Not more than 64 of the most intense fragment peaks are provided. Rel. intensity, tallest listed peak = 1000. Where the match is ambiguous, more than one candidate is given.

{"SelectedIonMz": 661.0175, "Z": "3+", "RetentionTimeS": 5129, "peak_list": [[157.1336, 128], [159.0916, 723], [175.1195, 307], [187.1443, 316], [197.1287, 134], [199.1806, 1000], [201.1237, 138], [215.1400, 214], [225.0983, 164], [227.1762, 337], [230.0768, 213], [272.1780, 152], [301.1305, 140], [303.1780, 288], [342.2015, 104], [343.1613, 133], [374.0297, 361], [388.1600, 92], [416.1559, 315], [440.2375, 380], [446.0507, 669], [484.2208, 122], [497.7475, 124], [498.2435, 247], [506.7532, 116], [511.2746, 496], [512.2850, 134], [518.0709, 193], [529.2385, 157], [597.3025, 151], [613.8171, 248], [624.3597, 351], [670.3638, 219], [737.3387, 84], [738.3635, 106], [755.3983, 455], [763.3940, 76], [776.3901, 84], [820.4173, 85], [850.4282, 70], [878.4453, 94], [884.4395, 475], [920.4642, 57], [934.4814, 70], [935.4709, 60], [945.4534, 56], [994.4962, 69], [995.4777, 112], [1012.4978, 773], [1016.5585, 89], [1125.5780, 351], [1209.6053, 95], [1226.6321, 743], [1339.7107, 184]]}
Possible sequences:
* ILDNWITIQEMLAHGAR (99%)
Matched intensity: 78% | Cleavages seen: 15 of 16 | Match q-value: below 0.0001 | From protein: PDZ domain-containing protein 4 (Pdzd4, Q9QY39) | Location: 739-755 | Observed mass: 1980.031 Da
Peak assignments:
159.0916  immonium W
175.1195  y1
187.1443  int(IT-CO)
197.1287  int(IT-H2O)
199.1806  a2
215.1400  int(IT)
227.1762  b2
230.0768  int(DN)
301.1305  int(NW)
303.1780  y3
342.2015  b3
343.1613  int(LDN)
416.1559  int(DNW)
440.2375  y4
497.7475  y9-H2O^2
498.2435  y9-NH3^2
506.7532  y9^2
511.2746  y5
529.2385  int(LDNW)
613.8171  y11^2
624.3597  y6
670.3638  y12^2
738.3635  y7-NH3
755.3983  b6
763.3940  y13^2
820.4173  y14^2
884.4395  y8
934.4814  y16^2
994.4962  y9-H2O
995.4777  y9-NH3
1012.4978  y9
1125.5780  y10
1209.6053  b10-NH3
1226.6321  b10
1339.7107  y12

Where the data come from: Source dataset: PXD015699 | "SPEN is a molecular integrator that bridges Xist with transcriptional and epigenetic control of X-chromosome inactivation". Material from Mus musculus was analysed. The sample: material: nuclear extract; extract: GFP-trap immunoprecipitate. The proteins underwent trypsin digestion. These are HCD spectra acquired on Q Exactive HF-X.